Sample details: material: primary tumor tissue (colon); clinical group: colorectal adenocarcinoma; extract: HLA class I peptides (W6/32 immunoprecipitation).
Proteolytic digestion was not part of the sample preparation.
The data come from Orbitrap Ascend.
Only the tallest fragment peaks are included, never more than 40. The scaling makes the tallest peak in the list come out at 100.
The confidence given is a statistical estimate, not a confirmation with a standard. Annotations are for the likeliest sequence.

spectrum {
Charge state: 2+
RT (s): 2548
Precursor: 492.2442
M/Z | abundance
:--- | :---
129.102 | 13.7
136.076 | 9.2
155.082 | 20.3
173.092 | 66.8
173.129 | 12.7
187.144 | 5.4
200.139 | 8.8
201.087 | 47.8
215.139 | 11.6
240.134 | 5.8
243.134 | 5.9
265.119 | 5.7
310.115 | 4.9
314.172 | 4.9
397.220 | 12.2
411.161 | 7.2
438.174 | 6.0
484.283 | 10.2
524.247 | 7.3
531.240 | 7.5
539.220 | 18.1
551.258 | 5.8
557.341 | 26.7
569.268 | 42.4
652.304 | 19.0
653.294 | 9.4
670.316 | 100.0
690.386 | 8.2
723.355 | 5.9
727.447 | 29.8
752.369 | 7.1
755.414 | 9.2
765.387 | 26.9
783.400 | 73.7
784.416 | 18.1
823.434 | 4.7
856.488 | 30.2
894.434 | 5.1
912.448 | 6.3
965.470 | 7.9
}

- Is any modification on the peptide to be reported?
  No.

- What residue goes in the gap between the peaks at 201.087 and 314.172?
  The gap is 113.085, which matches leucine or isoleucine (L/I), residue mass 113.084.

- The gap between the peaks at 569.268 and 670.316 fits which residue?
  The interval measures 101.048 and matches threonine (T), residue mass 101.048.

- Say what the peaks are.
  y3+ at 397.220, y5+ at 569.268, y6+ at 670.316, y7+ at 783.400, y8+ at 912.448, b2+ at 201.087, b3+ at 314.172, y2-NH3+ at 243.134, y5-H2O+ at 551.258, y6-H2O+ at 652.304, y6-NH3+ at 653.294, y7-H2O+ at 765.387, y8-H2O+ at 894.434, a2+ at 173.092, LT-CO internal at 187.144, LT internal at 215.139, GDH internal at 310.115, TGDH internal at 411.161, GDHQ internal at 438.174

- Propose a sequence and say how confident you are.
  AELTGDHQL
P(correct): 0.99
Also possible: nothing close